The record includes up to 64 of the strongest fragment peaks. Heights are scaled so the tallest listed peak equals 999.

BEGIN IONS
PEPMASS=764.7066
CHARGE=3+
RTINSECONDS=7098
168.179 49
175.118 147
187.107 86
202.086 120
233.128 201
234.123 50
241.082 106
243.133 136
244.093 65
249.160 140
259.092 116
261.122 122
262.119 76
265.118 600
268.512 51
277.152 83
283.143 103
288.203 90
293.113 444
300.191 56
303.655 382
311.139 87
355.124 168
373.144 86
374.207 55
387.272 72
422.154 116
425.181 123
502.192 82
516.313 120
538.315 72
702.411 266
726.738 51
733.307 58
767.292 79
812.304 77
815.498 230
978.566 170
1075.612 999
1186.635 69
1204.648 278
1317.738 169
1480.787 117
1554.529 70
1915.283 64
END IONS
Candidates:
1) YEEENFYLEPYLK[+58.0055]EVIR | favoured, 75%
2) something unlisted | outside chance, 25%
Neutral mass: 2291.098 Da
Fragment assignments: 175.118 is y1 | 233.128 is PY-CO internal | 234.123 is NF-CO internal | 241.082 is EE-H2O internal | 243.133 is LE internal | 244.093 is EN internal | 249.160 is YL-CO internal | 259.092 is EE internal | 261.122 is PY internal | 262.119 is NF internal | 265.118 is a2 | 277.152 is YL internal | 283.143 is FY-CO internal | 288.203 is y2 | 293.113 is b2 | 300.191 is LK[+58.0055] internal | 311.139 is FY internal | 374.207 is PYL internal | 387.272 is y3 | 422.154 is b3 | 425.181 is NFY internal | 516.313 is y4 | 538.315 is y8++ | 702.411 is y5 | 812.304 is b6 | 815.498 is y6 | 978.566 is y7 | 1075.612 is y8 | 1186.635 is y9-H2O | 1204.648 is y9 | 1317.738 is y10 | 1480.787 is y11

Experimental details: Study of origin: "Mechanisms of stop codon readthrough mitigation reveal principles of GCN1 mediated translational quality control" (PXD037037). Species in the dataset: Caenorhabditis elegans and Homo sapiens. Enzymatic digestion was performed using trypsin. Fragmentation: HCD; instrument: Q Exactive HF.